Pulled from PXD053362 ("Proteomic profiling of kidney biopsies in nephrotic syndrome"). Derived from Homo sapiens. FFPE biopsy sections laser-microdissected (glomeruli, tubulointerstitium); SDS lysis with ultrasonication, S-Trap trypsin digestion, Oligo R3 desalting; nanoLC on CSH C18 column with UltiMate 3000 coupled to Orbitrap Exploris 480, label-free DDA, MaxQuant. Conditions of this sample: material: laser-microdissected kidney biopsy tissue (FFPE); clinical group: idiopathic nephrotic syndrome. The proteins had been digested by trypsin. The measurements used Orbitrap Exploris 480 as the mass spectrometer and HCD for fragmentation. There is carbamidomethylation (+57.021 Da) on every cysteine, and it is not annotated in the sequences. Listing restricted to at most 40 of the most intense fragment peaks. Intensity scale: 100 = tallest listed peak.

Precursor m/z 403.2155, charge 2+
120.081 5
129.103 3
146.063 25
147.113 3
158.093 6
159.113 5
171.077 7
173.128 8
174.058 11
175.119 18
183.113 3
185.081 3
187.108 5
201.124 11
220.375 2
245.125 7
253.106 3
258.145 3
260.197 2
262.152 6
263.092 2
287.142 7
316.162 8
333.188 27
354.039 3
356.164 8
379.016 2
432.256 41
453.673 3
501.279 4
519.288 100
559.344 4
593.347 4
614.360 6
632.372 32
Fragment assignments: 175.12: y1 +R | 262.15: y2 +S | 333.19: y3 +A | 432.26: y4 +V | 519.29: y5 +S | 632.37: y6 +L | 174.06: b1 +[Acetyl]-M | 287.14: b2 +L | 158.09: y1-17 | 245.13: y2-17 | 316.16: y3-17 | 501.28: y5-18 | 614.36: y6-18 | 356.16: b3-18 | 146.06: a1 | 159.11: int SV-28 | 173.13: int LS-28 | 183.11: int LS-18 | 187.11: int SV | 201.12: int LS | 258.15: int SVA
Candidate: [Acetyl]-MLSVASR (confidence 99%)
Calculated mass: 804.4164 Da; Explained intensity: 88%; Cleavages seen: 6 of 6; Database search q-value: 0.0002; Protein match: Cytochrome b-c1 complex subunit Rieske, mitochondrial (UQCRFS1, P47985); Location: 1-7; Protein's organism: Homo sapiens; Order not shown by the fragments: none